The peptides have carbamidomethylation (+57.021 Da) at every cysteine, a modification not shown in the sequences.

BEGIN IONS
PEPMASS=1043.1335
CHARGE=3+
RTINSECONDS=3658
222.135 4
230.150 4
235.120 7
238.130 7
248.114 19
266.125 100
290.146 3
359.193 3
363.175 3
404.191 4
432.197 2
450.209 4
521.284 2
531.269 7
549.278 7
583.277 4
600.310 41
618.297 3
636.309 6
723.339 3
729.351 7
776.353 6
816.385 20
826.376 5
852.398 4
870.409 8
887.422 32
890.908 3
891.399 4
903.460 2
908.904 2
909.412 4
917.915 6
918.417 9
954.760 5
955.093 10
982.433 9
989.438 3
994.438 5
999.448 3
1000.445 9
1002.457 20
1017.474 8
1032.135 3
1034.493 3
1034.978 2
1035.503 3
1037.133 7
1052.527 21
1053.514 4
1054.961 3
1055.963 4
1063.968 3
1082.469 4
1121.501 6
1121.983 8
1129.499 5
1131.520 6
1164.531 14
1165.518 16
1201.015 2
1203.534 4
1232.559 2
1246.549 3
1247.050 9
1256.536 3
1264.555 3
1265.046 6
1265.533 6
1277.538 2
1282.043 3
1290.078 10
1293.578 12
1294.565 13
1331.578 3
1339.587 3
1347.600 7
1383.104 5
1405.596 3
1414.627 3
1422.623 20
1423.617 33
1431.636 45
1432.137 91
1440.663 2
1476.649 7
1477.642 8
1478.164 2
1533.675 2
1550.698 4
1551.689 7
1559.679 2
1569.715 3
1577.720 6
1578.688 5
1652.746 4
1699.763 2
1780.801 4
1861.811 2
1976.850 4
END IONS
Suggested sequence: AGHPSVSSFFNTDETKEEYNASEPVNDR (very high, 99%)
Calculated monoisotopic mass: 3126.3803 Da; Mass error: -0.5 ppm; Intensity explained: 79%; Bond coverage: 24 of 27; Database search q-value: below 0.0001; Order taken from the database: A1-G2, P24-V25, D27-R28
What each peak is: 230.15 [internal TK], 235.12 [internal HP], 238.13 [a3], 248.11 [b3-H2O], 266.13 [b3], 290.15 [y2], 359.19 [internal ETK], 363.18 [b4], 404.19 [y3], 432.20 [b5-H2O], 450.21 [b5], 521.28 [a6], 531.27 [b6-H2O], 549.28 [b6], 583.28 [y5-NH3], 600.31 [y5], 618.30 [b7-H2O], 636.31 [b7], 723.34 [b8], 729.35 [y6], 816.39 [y7], 826.38 [y14++], 852.40 [b9-H2O], 870.41 [b9], 887.42 [y8], 890.91 [y15++], 908.90 [b17-H2O++], 909.41 [b17-NH3++], 917.92 [b17++], 918.42 [b17++ isotope], 954.76 [y25+++], 955.09 [y25+++ isotope], 982.43 [b18++], 1000.45 [y26+++], 1017.47 [b10], 1037.13 [prec-H2O+++], 1054.96 [b19-H2O++], 1055.96 [y18++], 1063.97 [b19++], 1129.50 [y19++], 1131.52 [b11], 1164.53 [y10], 1232.56 [b12], 1246.55 [y21++], 1247.05 [y21++ isotope], 1264.56 [b23++], 1265.05 [b23++ isotope], 1290.08 [y22++], 1293.58 [y11], 1339.59 [y23++], 1347.60 [b13], 1383.10 [y24++], 1405.60 [y12-NH3], 1422.62 [y12], 1423.62 [y12 isotope], 1431.64 [y25++], 1432.14 [y25++ isotope], 1476.65 [b14], 1477.64 [b14 isotope], 1533.68 [y13-NH3], 1550.70 [y13], 1551.69 [y13 isotope], 1559.68 [b15-H2O], 1780.80 [y15]

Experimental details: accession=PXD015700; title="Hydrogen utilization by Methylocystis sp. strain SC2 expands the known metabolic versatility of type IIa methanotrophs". Sample organism: Methylocystis hydrogenophila. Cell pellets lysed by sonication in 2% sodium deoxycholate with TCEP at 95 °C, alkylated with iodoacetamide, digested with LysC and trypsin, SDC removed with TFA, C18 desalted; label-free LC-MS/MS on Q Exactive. Sample details: strain: SC2; material: cells. Digestion protease: trypsin. Mass spectrometer: Q Exactive.